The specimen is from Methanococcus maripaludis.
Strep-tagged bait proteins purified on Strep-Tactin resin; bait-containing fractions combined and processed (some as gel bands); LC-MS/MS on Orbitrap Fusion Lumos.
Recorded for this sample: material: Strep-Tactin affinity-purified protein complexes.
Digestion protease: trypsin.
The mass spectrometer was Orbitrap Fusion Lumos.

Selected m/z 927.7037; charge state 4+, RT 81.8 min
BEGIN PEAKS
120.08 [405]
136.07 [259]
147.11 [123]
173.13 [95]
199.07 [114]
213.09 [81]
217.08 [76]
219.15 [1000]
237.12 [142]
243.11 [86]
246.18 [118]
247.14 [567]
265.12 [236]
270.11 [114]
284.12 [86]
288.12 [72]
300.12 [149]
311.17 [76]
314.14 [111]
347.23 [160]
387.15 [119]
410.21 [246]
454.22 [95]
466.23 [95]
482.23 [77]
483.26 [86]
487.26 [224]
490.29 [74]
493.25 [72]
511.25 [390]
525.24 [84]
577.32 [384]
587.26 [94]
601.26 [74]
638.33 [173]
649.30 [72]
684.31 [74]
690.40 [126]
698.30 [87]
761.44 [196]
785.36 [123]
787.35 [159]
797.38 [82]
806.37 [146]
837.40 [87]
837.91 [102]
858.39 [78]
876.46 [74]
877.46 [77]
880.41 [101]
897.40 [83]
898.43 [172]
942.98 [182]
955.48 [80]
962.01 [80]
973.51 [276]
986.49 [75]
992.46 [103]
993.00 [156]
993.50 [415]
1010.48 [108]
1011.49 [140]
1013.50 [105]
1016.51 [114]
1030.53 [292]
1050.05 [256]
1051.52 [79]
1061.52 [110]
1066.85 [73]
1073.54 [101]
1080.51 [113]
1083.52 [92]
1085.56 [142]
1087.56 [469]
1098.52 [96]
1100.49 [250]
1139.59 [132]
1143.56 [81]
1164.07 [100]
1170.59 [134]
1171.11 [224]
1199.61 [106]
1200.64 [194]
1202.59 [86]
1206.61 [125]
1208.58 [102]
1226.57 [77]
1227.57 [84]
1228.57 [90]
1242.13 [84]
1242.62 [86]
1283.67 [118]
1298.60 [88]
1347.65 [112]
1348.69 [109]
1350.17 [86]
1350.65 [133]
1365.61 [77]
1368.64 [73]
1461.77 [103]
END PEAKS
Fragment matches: 147.11 (y1+), 246.18 (y2+), 347.23 (y3+), 490.29 (y4+), 577.32 (y5+), 690.40 (y6+), 761.44 (y7+), 876.46 (y8+), 973.51 (y9+), 487.26 (y9++), 1030.53 (y10+), 1087.56 (y11+), 1200.64 (y12+), 993.00 (y20++), 1170.59 (y24++), 247.14 (b2+), 410.21 (b3+), 511.25 (b4+), 897.40 (b8+), 1010.48 (b9+), 1226.57 (b11+), 1368.64 (b13+), 1013.50 (y10-NH3+), 493.25 (b4-H2O+), 992.46 (b9-H2O+), 1080.51 (b22-NH3++), 219.15 (a2+), 483.26 (a4+), 199.07 (int. SE-H2O), 213.09 (int. PD), 217.08 (int. SE), 237.12 (int. YT-CO), 243.11 (int. AGN), 265.12 (int. YT), 270.11 (int. GPD), 284.12 (int. PDA), 288.12 (int. SEA), 300.12 (int. PSD), 387.15 (int. PSDS), 587.26 (int. PSDSLS), 120.08 (imm. F), 136.07 (imm. Y), 877.46 (y8+ isotope), 1227.57 (b11+ isotope), 1228.57 (b11+ 2nd isotope)
Call: FVYTPSDSLSEAAGNAITGASHAIM[+15.9949]IGGPDAISE[+14.0157]TVK
Probability: 85%
Other candidates: FVYTPSDSLSEAAGNAITGASH[+15.9949]AIMIGGPDAISE[+14.0157]TVK - 5%
Too few site-determining ions to place the modification firmly.
PTMs: oxidation on M25 and methylation on E34
Elemental formula: C161H255N41O57S
Mass error: -4.8 ppm
Bonds covered: 20 of 36
Protein: Methanogen extracellular protein (TIGR04279 family) (MMP0369, Q6M0A2)
Protein positions: 51-87
Protein's organism: Methanococcus maripaludis